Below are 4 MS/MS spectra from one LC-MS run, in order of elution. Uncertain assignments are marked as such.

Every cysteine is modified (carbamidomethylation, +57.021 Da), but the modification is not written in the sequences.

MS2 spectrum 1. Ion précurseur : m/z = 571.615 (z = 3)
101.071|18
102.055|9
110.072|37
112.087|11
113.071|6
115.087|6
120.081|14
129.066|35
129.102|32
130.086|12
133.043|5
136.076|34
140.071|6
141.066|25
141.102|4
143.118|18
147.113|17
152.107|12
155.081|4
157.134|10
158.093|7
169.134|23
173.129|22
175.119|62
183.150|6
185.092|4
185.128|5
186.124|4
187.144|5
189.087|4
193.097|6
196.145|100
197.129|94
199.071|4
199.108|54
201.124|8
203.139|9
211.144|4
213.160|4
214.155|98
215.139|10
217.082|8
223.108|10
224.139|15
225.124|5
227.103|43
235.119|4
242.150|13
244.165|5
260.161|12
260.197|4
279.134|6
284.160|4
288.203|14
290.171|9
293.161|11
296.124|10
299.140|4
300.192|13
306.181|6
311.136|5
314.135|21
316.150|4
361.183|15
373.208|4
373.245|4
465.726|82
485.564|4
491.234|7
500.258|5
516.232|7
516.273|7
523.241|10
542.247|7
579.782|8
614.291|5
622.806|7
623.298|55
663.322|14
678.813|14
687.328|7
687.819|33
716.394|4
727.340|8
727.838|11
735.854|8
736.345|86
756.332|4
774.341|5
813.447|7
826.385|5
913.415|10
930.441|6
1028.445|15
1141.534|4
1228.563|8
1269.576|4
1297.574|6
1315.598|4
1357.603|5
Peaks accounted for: [(175.119, "y1 +R"), (361.183, "y3 +GE"), (930.441, "y7"), (465.726, "y7²⁺"), (622.806, "y10²⁺ +SLN"), (687.328, "y11²⁺ +E"), (735.854, "y12²⁺ +P"), (242.150, "b2 +QL"), (158.093, "y1-NH3"), (500.258, "y4-NH3"), (663.322, "y5-NH3"), (826.385, "y6-NH3"), (913.415, "y7-NH3"), (614.291, "y10-NH3²⁺"), (678.813, "y11-NH3²⁺"), (727.340, "y12-NH3²⁺"), (224.139, "b2-H2O"), (225.124, "b2-NH3"), (101.071, "a1"), (214.155, "a2"), (296.124, "int PES-H2O"), (314.135, "int PES"), (102.055, "immonium E"), (112.087, "immonium R-NH3"), (136.076, "immonium Y"), (727.838, "y12-NH3²⁺ iso1")]
Leading candidate: QLPESLNSYYRGER via the M+1 peak [80%]

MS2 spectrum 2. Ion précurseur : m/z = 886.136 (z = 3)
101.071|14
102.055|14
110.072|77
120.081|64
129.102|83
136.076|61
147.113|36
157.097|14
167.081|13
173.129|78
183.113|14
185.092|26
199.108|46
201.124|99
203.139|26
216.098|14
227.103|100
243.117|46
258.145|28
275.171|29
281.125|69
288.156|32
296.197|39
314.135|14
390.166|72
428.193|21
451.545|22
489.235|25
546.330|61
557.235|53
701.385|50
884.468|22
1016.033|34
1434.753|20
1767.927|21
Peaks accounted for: [(147.113, "y1 +K"), (275.171, "y2 +Q"), (701.385, "y6"), (1434.753, "y12"), (1767.927, "y15 +FSV"), (884.468, "y15²⁺"), (201.124, "b2 +IS"), (129.102, "y1-H2O"), (258.145, "y2-NH3"), (183.113, "b2-H2O"), (296.197, "b3-H2O"), (173.129, "a2"), (288.156, "int SLS"), (314.135, "int SPE"), (390.166, "int PEY"), (489.235, "int PEYV"), (101.071, "immonium Q"), (102.055, "immonium E"), (120.081, "immonium F"), (136.076, "immonium Y")]
Leading candidate: ISLSPEYVFSVSTFRELPSLEQK [90%]
PTMs: none; Theoretical neutral mass: 2655.3796 Da; Matched intensity: 57%; Bond coverage: 6 of 22; Source protein: Collagen alpha-3(VI) chain (COL6A3, A0A5F5PTP6)

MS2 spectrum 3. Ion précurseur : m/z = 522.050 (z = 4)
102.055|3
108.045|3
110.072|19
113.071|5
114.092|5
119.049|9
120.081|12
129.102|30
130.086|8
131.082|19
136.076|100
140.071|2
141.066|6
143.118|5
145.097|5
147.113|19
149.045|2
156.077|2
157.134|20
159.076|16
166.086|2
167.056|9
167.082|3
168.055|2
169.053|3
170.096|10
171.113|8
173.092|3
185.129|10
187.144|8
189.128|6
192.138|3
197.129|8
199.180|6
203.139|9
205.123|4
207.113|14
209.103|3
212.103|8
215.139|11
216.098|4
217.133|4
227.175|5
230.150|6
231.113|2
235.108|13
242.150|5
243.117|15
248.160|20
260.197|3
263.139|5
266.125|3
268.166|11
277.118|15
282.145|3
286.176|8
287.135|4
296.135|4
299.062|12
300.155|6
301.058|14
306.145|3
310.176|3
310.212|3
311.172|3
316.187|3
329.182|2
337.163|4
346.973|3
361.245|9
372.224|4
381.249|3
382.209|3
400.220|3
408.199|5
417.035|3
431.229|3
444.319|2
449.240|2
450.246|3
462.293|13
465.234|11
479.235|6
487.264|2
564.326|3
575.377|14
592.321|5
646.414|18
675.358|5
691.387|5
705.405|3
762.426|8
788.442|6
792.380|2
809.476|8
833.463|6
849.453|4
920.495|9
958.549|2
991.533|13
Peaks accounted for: [(147.113, "y1 +K"), (248.160, "y2 +T"), (361.245, "y3 +L"), (462.293, "y4 +T"), (575.377, "y5 +L"), (646.414, "y6 +A"), (809.476, "y7 +Y"), (159.076, "b2 +AS"), (287.135, "b4 +AG"), (400.220, "b5 +L"), (849.453, "b10"), (920.495, "b11 +A"), (991.533, "b12 +A"), (129.102, "y1-H2O"), (130.086, "y1-NH3"), (230.150, "y2-H2O"), (141.066, "b2-H2O"), (212.103, "b3-H2O"), (382.209, "b5-H2O"), (487.264, "b12-H2O²⁺"), (131.082, "a2"), (372.224, "a5"), (143.118, "int GL-CO"), (145.097, "int TA-CO"), (157.134, "int AI-CO"), (171.113, "int GL"), (173.092, "int TA"), (185.129, "int AI"), (187.144, "int IT-CO"), (197.129, "int IT-H2O"), (199.180, "int LL-CO"), (207.113, "int AY-CO"), (209.103, "int AH"), (215.139, "int IT"), (216.098, "int SAG"), (227.175, "int LL"), (235.108, "int AY"), (242.150, "int AGL"), (266.125, "int GAH"), (268.166, "int AIT-H2O"), (286.176, "int AIT"), (306.145, "int AYA"), (316.187, "int TLT"), (329.182, "int SAGL"), (337.163, "int GAHA"), (449.240, "int ITAY"), (110.072, "immonium H"), (136.076, "immonium Y")]
Leading candidate: ASAGLLGAHAAAITAYALTLTK [99%]
PTMs: none; Theoretical neutral mass: 2084.1630 Da; Matched intensity: 66%; Bond coverage: 13 of 21; Source protein: C4a anaphylatoxin (LOC100059239, A0A9L0R7H5)

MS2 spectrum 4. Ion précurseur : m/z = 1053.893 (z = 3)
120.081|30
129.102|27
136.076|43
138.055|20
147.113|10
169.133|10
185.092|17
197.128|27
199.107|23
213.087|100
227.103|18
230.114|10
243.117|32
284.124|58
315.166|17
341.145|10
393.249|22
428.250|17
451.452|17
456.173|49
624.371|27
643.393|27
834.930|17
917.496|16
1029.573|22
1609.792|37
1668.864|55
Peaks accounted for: [(147.113, "y1 +K"), (393.249, "y3 +FV"), (197.128, "y3²⁺"), (643.393, "y5 +HL"), (1029.573, "y9"), (1668.864, "y16"), (834.930, "y16²⁺"), (456.173, "b5"), (129.102, "y1-H2O"), (284.124, "int PDA"), (315.166, "int TNV"), (341.145, "int PEGG"), (428.250, "int VLTN"), (624.371, "int PVLTNV"), (120.081, "immonium F")]
Leading candidate: GDPDAPVLTNVLLSVPEGGEGILSADHLFVK [60%]

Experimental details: The sample under study is from Equus caballus. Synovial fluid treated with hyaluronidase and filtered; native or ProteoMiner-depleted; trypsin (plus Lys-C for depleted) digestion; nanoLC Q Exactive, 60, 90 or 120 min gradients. Experimental condition: material: synovial fluid; extract: ProteoMiner depleted. Cleaved with trypsin. Which instrument? Q Exactive.